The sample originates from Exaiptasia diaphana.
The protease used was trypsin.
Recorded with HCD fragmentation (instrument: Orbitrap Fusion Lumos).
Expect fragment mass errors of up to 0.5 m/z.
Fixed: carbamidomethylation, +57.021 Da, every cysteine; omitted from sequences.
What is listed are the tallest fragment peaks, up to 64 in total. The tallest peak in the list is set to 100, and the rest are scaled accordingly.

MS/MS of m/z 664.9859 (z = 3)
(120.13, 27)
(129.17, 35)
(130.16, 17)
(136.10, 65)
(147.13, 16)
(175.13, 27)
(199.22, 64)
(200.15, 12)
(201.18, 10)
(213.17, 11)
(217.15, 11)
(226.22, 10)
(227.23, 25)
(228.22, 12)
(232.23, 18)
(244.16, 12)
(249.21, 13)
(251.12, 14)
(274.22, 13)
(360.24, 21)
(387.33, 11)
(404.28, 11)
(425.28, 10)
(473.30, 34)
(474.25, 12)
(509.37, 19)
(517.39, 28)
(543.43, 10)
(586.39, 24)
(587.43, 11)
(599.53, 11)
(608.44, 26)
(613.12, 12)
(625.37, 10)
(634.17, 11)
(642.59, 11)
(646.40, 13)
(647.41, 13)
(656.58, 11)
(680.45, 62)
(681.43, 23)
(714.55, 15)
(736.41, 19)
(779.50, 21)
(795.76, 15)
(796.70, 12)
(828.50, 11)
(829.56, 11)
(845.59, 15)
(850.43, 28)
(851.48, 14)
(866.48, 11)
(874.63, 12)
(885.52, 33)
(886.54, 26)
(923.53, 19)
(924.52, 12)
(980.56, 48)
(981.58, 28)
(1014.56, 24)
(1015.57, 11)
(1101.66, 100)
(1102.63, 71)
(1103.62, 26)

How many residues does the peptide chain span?
17 residues.

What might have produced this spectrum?
* LHEEVQNYGGSVYLNDR, very high

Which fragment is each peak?
136.10 → imm(Y)
175.13 → y1
404.28 → y3
509.37 → b4
517.39 → y4
680.45 → y5
681.43 → y5 M+1
736.41 → b6
779.50 → y6
795.76 → b14(2+)
850.43 → b7
851.48 → b7 M+1
866.48 → y7
923.53 → y8
924.52 → y8 M+1
980.56 → y9
981.58 → y9 M+1

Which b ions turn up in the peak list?
b4, b6, b7 and b14.

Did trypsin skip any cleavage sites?
Zero missed sites.

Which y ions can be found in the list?
y1, y3, y4, y5, y6, y7, y8 and y9.

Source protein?
monoamine oxidase (A0A913YG98), residues 235 to 251.